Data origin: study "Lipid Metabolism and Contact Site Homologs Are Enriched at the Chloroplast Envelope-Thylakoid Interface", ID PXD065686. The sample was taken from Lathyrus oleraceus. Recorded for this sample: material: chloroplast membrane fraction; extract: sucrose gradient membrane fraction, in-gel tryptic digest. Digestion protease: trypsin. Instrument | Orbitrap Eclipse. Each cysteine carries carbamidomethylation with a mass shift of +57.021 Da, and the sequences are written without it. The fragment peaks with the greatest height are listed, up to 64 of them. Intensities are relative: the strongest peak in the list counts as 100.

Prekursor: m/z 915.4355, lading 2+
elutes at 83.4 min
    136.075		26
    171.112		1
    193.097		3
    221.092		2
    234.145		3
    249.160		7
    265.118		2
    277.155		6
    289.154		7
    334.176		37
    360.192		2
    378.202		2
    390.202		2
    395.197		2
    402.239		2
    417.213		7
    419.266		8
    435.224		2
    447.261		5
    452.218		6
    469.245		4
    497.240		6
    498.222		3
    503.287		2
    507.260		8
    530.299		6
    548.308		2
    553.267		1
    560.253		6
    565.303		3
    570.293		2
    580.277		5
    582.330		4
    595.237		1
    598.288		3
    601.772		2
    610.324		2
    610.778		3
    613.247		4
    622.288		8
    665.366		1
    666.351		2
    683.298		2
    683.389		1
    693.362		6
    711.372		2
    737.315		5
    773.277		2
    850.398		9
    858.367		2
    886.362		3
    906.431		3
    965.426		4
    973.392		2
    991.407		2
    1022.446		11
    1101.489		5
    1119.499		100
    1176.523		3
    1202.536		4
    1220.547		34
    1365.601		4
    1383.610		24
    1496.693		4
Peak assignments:
- 1119.50: y10
- 334.18: b3
- 1220.55: y11
- 136.08: Imm-Y
- 1383.61: y12
- 1022.45: y9
- 850.40: y7
- 419.27: a4
- 507.26: y4
- 622.29: y5
- 249.16: int(YL-CO)
- 497.24: int(GYLY)
- 277.16: int(YL)
- 693.36: b6-H2O
- 560.25: y10++
- 447.26: b4
- 1101.49: y10-H2O
- 737.32: y6
- 965.43: y8
- 1496.69: y13
- 1202.54: y11-H2O
- 613.25: int(PGDLDD)
- 1365.60: y12-H2O
- 582.33: a5
- 498.22: int(PGDLD)
- 906.43: parent-H2O++
- 193.10: int(GY-CO)
- 234.15: y2
- 610.78: y11++
- 610.32: b5
- 265.12: int(YT)
- 360.19: int(LYT-H2O)
- 683.30: y12-H2O++
- 378.20: int(LYT)
- 221.09: int(GY)
- 711.37: b6
- 601.77: y11-H2O++
- 171.11: b2
Leading candidate: IGYLYTPGDLDDCLSK
Confidence: almost certain
Modifications: only the fixed ones
Theoretical neutral mass: 1828.8553 Da
Share of listed intensity explained: 83%
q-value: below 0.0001
Protein: Sulfoquinovosyl transferase sqd2 (KIW84_076735, A0A9D4VZ11)
Residues: 435-450
Organism: Pisum sativum
Residues whose order the peaks leave open: I1-G2, C13-L14, S15-K16